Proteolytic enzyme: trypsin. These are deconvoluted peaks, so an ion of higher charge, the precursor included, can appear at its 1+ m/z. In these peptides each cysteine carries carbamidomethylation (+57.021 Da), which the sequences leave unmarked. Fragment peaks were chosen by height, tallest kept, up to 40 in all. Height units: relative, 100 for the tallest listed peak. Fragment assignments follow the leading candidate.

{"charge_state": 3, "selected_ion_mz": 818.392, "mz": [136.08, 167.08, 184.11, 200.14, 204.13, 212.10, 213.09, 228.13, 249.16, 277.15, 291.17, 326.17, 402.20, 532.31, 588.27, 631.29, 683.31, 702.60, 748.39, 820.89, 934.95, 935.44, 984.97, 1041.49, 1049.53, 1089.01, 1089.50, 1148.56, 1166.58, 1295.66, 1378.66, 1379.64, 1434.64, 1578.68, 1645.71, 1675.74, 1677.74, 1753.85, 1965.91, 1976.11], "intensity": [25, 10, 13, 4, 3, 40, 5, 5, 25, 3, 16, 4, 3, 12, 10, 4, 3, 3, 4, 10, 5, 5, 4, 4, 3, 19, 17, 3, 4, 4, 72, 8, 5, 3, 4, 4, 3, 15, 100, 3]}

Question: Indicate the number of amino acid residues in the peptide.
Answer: 21 residues.

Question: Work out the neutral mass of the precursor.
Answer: Multiplying (m/z − 1.00728) by 3 gives a neutral mass of 2452.154 Da.

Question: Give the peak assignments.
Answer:
204.13: y2
291.17: y3
532.31: y5
748.39: y7
1166.58: y10
1378.66: y12
820.89: y14^2
1753.85: y15
934.95: y16^2
1965.91: y17
1089.01: y19^2
277.15: b2
402.20: y4-17
1148.56: y10-18
683.31: b6-17
249.16: a2
184.11: internal PN-28
212.10: internal PN
213.09: internal PD
326.17: internal PDL
588.27: internal PDLFD
631.29: internal PDRFD
136.08: immonium Y

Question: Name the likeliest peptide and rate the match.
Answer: IYPNPDLFDPDRFDTDLQSGK
Match probability: 99%

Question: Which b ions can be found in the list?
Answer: b2.